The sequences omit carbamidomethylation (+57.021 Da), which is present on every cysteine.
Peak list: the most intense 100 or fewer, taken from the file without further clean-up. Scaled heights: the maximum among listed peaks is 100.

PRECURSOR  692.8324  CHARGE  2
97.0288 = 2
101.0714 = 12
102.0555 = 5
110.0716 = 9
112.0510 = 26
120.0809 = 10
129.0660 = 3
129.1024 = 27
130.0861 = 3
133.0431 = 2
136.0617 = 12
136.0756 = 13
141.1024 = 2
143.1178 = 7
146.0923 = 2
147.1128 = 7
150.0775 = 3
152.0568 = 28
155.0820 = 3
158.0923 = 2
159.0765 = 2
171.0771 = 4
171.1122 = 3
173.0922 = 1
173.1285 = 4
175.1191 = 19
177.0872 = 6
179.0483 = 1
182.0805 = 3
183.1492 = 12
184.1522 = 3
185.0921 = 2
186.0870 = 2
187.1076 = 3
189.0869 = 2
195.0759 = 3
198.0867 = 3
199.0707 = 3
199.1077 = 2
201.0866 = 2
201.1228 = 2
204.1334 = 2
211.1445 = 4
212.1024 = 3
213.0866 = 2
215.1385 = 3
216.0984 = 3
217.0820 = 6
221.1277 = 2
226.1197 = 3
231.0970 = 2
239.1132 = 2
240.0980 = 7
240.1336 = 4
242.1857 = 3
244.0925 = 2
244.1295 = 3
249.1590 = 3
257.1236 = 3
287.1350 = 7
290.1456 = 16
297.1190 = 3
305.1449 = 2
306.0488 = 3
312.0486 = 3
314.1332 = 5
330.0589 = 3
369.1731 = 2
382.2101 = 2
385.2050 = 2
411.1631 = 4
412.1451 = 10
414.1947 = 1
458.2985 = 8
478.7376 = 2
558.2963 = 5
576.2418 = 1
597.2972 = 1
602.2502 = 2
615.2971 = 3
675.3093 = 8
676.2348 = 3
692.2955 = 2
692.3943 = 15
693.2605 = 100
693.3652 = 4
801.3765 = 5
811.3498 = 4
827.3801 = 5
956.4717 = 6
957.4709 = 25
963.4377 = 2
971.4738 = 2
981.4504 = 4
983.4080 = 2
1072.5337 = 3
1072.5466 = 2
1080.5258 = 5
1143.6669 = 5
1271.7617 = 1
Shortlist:
  EKLEDPDPGVQSA [70%]
Identified fragments: imm. Q (101.07), y3-H2O (287.14), y2 (177.09), b10 (1080.53), y6 (558.30), b7 (827.38), a1 (102.06), b2-H2O (240.13), b9 (981.45), b5 (615.30), b9-H2O (963.44), y3 (305.14), y2-H2O (159.08), b5-H2O (597.30), b7(2+) (414.19)

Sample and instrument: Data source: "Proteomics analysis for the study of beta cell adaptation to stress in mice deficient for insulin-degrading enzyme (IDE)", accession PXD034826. The sample comes from Mus musculus. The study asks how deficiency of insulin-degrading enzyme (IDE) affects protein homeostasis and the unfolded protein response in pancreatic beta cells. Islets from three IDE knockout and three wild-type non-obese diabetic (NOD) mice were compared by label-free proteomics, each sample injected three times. Experimental condition: strain: NOD; material: pancreatic islets. Protein digestion was performed with trypsin. Run on timsTOF. These are deconvoluted peaks, so an ion of higher charge, the precursor included, can appear at its 1+ m/z.